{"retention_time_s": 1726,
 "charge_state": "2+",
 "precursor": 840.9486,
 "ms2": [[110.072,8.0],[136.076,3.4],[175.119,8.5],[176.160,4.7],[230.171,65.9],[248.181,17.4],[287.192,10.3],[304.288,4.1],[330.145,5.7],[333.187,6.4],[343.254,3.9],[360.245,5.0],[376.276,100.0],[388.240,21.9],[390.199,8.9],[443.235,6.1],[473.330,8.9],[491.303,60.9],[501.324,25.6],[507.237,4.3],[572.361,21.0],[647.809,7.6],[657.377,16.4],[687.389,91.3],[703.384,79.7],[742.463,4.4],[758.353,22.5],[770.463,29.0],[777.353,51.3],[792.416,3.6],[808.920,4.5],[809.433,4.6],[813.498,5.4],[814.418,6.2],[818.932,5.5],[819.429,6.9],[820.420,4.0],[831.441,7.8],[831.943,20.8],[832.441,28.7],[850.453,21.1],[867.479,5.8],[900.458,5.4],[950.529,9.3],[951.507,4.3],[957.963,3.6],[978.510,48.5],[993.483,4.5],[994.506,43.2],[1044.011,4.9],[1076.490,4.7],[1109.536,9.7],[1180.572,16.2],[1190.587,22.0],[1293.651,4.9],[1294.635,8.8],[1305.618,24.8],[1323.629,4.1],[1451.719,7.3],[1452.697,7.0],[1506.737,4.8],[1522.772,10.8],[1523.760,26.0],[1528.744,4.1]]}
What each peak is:
376.28 y1 +K[TMT6plex]
491.30 y2 +D
703.38 y4 +PD
831.44 y5 +Q
994.51 y6 +Y
1109.54 y7 +D
1180.57 y8 +A
1293.65 y9 +I
287.19 b1 +[TMT6plex]-G
388.24 b2 +T
501.32 b3 +I
572.36 b4 +A
687.39 b5 +D
850.45 b6 +Y
978.51 b7 +Q
1190.59 b9 +PD
1305.62 b10 +D
814.42 y5-NH3
360.25 a2
473.33 a3
831.94 prec-H2O 2+
832.44 prec-NH3 2+
136.08 imm(Y)
230.17 intact tag
Matches:
  [TMT6plex]-GTIADYQPDDK[TMT6plex] 0.99
Formula: C68[13C]8H119N15[15N]2O25
Calculated mass: 1679.8772 Da
Error: +3.2 ppm
Share of listed intensity explained: 68%
Bonds covered: 9 of 10
Protein match: Plakophilin-2 (Pkp2, F1M7L9)
Residues: 525-535
Species: Rattus norvegicus
Neutral mass: 1679.883 Da
Stretches of unproven order: P8-D9

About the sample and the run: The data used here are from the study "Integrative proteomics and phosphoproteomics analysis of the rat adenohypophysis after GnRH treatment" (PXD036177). Species: Rattus norvegicus. Recorded for this sample: material: adenohypophysis; multiplexed conditions: negative control and GnRH (gonadorelin) treated. Proteins were subjected to digestion with trypsin. Acquired on Q Exactive HF with HCD.